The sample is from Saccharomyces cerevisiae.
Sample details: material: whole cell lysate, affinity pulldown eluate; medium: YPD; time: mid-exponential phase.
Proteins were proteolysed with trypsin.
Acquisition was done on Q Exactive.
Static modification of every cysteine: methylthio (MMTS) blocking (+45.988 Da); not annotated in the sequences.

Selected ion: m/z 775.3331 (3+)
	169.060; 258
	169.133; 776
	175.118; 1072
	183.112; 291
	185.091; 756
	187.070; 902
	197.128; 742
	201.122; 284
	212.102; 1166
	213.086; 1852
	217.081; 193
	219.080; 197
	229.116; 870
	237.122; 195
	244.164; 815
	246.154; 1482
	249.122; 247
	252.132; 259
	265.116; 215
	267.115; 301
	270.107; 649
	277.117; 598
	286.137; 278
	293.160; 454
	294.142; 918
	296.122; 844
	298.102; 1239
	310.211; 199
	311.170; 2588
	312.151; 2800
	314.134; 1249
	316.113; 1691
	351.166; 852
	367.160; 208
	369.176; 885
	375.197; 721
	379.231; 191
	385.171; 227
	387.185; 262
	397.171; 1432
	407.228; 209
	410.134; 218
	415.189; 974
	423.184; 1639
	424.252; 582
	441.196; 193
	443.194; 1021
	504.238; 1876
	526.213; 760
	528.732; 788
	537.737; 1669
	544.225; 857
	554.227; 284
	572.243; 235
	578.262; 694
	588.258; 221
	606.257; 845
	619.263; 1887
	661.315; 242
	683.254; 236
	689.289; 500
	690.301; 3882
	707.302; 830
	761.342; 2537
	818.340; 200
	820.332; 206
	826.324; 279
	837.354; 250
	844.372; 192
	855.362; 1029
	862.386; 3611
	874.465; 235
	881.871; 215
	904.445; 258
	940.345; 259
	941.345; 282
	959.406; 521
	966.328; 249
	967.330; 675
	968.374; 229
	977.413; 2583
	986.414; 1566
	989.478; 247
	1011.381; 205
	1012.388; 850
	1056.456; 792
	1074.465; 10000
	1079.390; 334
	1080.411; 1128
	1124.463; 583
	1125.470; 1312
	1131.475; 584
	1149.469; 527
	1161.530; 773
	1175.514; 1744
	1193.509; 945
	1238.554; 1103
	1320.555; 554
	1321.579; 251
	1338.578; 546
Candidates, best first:
1) EGEVEPVDMYTPDTAADEEAR, 99%
Chemical formula: C96H146N24O41S
Matched intensity: 71%
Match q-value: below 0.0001
Precursor neutral mass: 2322.977 Da
Assignments: 169.060 = b2-H2O | 169.133 = int(PV-CO) | 175.118 = y1 | 185.091 = int(PD-CO) | 187.070 = b2 | 197.128 = int(PV) | 201.122 = int(EV-CO) | 213.086 = int(PD) | 217.081 = int(DT) | 229.116 = int(EV) | 237.122 = int(YT-CO) | 246.154 = y2 | 265.116 = int(YT) | 286.137 = int(GEV) | 296.122 = int(TPD-H2O) | 298.102 = b3-H2O | 312.151 = int(PVD) | 314.134 = int(TPD) | 316.113 = b3 | 375.197 = y3 | 385.171 = int(PDTA) | 397.171 = b4-H2O | 410.134 = int(DMY) | 423.184 = y8-NH3^2 | 441.196 = int(EPVD) | 443.194 = int(PVDM) | 504.238 = y4 | 526.213 = b5-H2O | 528.732 = y10-H2O^2 | 537.737 = y10^2 | 544.225 = b5 | 588.258 = y11^2 | 606.257 = int(PVDMY) | 619.263 = y5 | 690.301 = y6 | 707.302 = int(PVDMYT) | 761.342 = y7 | 837.354 = b8-H2O | 844.372 = y8-H2O | 855.362 = b8 | 862.386 = y8 | 881.871 = y16-H2O^2 | 959.406 = y9-H2O | 977.413 = y9 | 986.414 = b9 | 1056.456 = y10-H2O | 1074.465 = y10 | 1131.475 = b10-H2O | 1149.469 = b10 | 1175.514 = y11 | 1320.555 = y12-H2O | 1338.578 = y12